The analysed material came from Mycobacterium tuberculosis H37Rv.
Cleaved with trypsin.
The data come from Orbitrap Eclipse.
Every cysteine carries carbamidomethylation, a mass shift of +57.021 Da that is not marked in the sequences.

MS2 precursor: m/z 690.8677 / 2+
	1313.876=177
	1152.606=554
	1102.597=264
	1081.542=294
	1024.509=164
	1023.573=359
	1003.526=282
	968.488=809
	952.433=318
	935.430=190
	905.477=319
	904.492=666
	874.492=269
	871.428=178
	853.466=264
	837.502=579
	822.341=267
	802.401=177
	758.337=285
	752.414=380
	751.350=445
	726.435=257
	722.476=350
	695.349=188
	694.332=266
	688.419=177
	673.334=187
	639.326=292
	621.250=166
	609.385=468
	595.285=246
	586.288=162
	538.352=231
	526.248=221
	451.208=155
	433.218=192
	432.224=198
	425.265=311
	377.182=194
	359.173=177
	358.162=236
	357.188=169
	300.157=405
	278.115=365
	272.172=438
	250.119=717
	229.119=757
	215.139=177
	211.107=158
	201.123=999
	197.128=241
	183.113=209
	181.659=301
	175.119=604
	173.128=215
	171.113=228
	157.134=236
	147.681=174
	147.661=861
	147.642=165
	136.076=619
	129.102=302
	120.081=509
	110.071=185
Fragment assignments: 175.119 [y1+]; 425.265 [y3+]; 538.352 [y4+]; 609.385 [y5+]; 722.476 [y6+]; 837.502 [y7+]; 1023.573 [y8+]; 1152.606 [y9+]; 229.119 [b2+]; 358.162 [b3+]; 211.107 [b2-H2O+]; 201.123 [a2+]; 300.157 [int DIA]; 110.071 [imm. H]
Candidates, best first:
1) VEEWDIALLHR (near certain)
Mods: none
Calculated monoisotopic mass: 1379.7197 Da
Precursor error: +0.8 ppm
Share of listed intensity explained: 30%
Cleavages seen: 8 of 10
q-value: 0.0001
Organism: Mycobacterium tuberculosis
Order taken from the database: V1-E2, L9-H10